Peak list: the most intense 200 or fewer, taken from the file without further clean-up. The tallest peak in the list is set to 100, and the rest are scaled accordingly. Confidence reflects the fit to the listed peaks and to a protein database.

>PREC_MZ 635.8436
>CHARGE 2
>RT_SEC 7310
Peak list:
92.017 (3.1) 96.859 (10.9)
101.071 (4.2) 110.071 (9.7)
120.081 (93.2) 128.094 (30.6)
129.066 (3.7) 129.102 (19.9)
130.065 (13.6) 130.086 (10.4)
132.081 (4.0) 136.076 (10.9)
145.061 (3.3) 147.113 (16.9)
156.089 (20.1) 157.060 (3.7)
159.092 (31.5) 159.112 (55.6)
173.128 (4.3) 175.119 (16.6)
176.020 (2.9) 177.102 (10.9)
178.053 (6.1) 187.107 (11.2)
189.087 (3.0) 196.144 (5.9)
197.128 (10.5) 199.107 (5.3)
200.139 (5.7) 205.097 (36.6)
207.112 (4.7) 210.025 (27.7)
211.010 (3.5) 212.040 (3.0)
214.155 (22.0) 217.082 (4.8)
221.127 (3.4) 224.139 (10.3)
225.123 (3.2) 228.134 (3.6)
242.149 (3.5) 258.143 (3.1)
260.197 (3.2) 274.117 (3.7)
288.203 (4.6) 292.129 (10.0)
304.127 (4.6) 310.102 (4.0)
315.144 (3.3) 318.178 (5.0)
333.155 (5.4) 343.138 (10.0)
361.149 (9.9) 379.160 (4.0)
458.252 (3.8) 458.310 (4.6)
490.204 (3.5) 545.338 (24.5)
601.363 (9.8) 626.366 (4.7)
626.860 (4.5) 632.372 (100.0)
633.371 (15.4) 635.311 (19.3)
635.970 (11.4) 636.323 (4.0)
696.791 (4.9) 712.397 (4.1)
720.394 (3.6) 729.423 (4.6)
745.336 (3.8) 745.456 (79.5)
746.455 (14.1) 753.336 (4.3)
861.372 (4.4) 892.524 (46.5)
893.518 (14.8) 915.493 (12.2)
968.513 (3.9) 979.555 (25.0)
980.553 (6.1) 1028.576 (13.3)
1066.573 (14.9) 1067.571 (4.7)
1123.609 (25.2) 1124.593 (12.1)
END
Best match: FGSSFLSSGLIR (0.99)
Elemental formula: C58H91N15O17 | Cleavages seen: 10 of 11 | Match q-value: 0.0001 | Precursor neutral mass: 1269.673 Da | Residues the ladder does not order: G9-L10
Labelled peaks: 120.081 immonium F; 145.061 int. GS; 175.119 y1; 177.102 a2; 205.097 b2; 258.143 int. SGL; 274.117 b3-H2O; 288.203 y2; 292.129 b3; 361.149 b4-H2O; 379.160 b4; 458.310 y4; 545.338 y5; 632.372 y6; 633.371 y6 isotope; 745.456 y7; 746.455 y7 isotope; 892.524 y8; 979.555 y9; 980.553 y9 isotope; 1123.609 y11

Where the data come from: The sample is from Arabidopsis thaliana. Sample details: strain: Col-0; material: flower buds. Proteins were proteolysed with trypsin. Spectra were acquired on Q Exactive.